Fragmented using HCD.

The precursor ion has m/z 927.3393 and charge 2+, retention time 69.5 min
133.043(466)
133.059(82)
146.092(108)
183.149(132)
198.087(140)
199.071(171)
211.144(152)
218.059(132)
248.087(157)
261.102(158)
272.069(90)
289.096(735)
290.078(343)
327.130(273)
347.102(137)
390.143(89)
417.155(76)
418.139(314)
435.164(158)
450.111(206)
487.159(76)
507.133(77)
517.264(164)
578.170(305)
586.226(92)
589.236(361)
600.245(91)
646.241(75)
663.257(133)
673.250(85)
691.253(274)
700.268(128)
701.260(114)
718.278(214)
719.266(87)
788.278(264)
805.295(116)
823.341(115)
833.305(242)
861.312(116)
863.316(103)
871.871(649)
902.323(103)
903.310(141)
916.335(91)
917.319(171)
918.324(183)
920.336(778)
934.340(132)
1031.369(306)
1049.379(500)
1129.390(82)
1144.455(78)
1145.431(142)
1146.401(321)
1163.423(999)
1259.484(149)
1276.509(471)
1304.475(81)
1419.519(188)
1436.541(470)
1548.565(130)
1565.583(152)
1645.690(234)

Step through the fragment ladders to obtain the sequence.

In neutral form, the 2+ precursor at m/z 927.3393 has a mass of 1852.664 Da.

The y ladder begins at 19.018 (water plus a proton) and is read from the C-terminus:
y1 133.059: +114.041 = N
y2 248.087: +115.028 = D
y 589.236: +341.149 = a gap, not read here
y 718.278: +129.042 = E
y 833.305: +115.027 = D
y 920.336: +87.031 = S
y 1049.379: +129.043 = E
y 1163.423: +114.044 = N
y 1276.509: +113.086 = L/I
y 1436.541: +160.032 = C(+57.02)
y 1565.583: +129.042 = E
Subtract the last y ion from the whole peptide (MH+): 288.09 = tentatively C(+57.02) + Q, order unknown

The b series goes from the N-terminus, and its starting value is a proton (1.007):
b 289.096: +288.089 = tentatively C(+57.02) + Q, order unknown
b 418.139: +129.043 = E
b 578.170: +160.031 = C(+57.02)
b 691.253: +113.083 = L/I
b 805.295: +114.042 = N
b 934.340: +129.045 = E

So far the sequence reads [288.089 Da]EC[Carbamidomethyl]LNESDE[341.149 Da]DN, with masses in place of the unread parts. Any L could be I.

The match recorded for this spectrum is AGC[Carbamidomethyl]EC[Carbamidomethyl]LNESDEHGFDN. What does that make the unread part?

288.089 = AGC[Carbamidomethyl] (calculated 288.089)
341.149 = HGF (calculated 341.149)
Its calculated mass is 1852.663 Da, and the precursor gives 1852.664.

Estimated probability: 0.99
Fragment ions: 133.043 -> Imm-C(cam); 133.059 -> y1+; 218.059 -> internal-GC[Carbamidomethyl]; 248.087 -> y2+; 261.102 -> a3+; 272.069 -> internal-C[Carbamidomethyl]E-H2O; 289.096 -> b3+; 290.078 -> internal-C[Carbamidomethyl]E; 347.102 -> internal-GC[Carbamidomethyl]E; 390.143 -> a4+; 418.139 -> b4+; 450.111 -> internal-C[Carbamidomethyl]EC[Carbamidomethyl]; 507.133 -> internal-GC[Carbamidomethyl]EC[Carbamidomethyl]; 578.170 -> b5+; 589.236 -> y5+; 663.257 -> a6+; 691.253 -> b6+; 700.268 -> y6-H2O+; 718.278 -> y6+; 805.295 -> b7+; 833.305 -> y7+; 861.312 -> b15++; 863.316 -> y14++; 902.323 -> y8-H2O+; 903.310 -> y8-NH3+; 916.335 -> b8-H2O+; 917.319 -> b8-NH3+; 918.324 -> b8-NH3+ 13C; 920.336 -> y8+; 934.340 -> b8+; 1031.369 -> y9-H2O+; 1049.379 -> y9+; 1146.401 -> y10-NH3+; 1163.423 -> y10+; 1259.484 -> y11-NH3+; 1276.509 -> y11+; 1419.519 -> y12-NH3+; 1436.541 -> y12+; 1548.565 -> y13-NH3+; 1565.583 -> y13+